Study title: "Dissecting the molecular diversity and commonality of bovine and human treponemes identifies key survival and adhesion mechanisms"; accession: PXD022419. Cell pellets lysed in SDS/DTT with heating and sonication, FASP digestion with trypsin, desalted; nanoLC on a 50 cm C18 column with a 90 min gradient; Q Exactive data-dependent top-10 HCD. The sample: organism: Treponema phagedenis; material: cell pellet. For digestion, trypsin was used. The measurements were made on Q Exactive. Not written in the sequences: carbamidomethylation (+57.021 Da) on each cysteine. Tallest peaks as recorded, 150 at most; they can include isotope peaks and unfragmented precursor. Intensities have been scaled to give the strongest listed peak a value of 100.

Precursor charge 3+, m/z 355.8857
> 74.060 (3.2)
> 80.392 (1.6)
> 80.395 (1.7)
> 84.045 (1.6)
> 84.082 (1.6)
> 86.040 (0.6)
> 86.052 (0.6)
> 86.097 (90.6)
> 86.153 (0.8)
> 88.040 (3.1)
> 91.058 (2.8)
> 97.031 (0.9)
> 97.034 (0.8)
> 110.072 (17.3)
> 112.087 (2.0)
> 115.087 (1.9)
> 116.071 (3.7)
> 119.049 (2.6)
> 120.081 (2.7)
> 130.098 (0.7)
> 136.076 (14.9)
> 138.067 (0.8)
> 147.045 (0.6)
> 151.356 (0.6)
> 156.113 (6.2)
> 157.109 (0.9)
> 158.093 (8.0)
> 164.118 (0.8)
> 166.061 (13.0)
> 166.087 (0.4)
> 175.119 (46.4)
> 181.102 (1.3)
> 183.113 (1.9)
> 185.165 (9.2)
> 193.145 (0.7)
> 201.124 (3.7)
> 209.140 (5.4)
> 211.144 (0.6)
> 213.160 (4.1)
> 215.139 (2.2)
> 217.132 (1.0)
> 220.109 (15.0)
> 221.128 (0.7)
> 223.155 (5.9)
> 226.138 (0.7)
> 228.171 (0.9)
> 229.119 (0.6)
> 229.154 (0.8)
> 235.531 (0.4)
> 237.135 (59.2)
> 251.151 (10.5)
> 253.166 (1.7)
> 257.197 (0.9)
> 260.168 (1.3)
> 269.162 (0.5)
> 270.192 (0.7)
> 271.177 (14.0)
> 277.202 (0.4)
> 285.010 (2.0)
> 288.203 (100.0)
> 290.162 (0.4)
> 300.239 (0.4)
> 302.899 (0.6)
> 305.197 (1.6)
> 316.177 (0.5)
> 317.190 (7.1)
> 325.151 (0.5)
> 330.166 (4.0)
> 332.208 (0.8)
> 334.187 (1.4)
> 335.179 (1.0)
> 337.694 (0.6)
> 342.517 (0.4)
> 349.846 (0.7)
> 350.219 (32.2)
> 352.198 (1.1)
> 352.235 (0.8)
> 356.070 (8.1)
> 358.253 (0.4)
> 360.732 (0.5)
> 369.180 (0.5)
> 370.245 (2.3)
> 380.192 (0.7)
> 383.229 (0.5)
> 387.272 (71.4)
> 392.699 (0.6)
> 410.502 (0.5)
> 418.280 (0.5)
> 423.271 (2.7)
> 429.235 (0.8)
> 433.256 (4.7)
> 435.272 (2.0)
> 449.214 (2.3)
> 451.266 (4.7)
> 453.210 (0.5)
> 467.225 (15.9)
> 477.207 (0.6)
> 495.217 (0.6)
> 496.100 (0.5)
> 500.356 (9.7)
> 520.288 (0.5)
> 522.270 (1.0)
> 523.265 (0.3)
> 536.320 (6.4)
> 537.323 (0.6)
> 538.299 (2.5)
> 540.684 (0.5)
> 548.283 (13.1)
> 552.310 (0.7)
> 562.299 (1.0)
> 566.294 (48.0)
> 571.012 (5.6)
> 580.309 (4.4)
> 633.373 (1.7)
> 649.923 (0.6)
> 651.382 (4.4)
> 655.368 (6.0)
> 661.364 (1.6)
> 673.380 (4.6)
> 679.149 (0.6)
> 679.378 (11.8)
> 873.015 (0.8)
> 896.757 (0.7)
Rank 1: VHITDLVLR
Chance of being right: 99%
Also possible: n/a
Modified residues: none
Elemental formula: C48H84N14O13
Mass error: +1.0 ppm
Share of listed intensity explained: 79%
Backbone bonds with an ion: 7 of 8
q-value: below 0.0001
Residues the ladder does not order: V1-H2
Ions assigned:
y2: 288.203
imm. L/I: 86.097
y3: 387.272
b2: 237.135
b5: 566.294
y1: 175.119
b3: 350.219
imm. H: 110.072
int. HITD: 467.225
y2-NH3: 271.177
b5-H2O: 548.283
b6: 679.378
int. HI: 251.151
y4: 500.356
int. LV-CO: 185.165
y1-NH3: 158.093
int. HI-CO: 223.155
a2: 209.140
b4: 451.266
b4-H2O: 433.256
a6: 651.382
int. LV: 213.160
int. ITD: 330.166
int. DL-CO: 201.124
imm. T: 74.060
imm. D: 88.040
a4: 423.271
a5: 538.299
y3-NH3: 370.245
int. IT: 215.139
imm. R-NH3: 112.087
b6-H2O: 661.364
int. HIT-H2O: 334.187
int. HIT: 352.198
b4-H2O²⁺: 217.132
y1-H2O: 157.109
int. TDLV: 429.235
b3-H2O: 332.208
y2-H2O: 270.192
b4²⁺: 226.138
int. DL: 229.119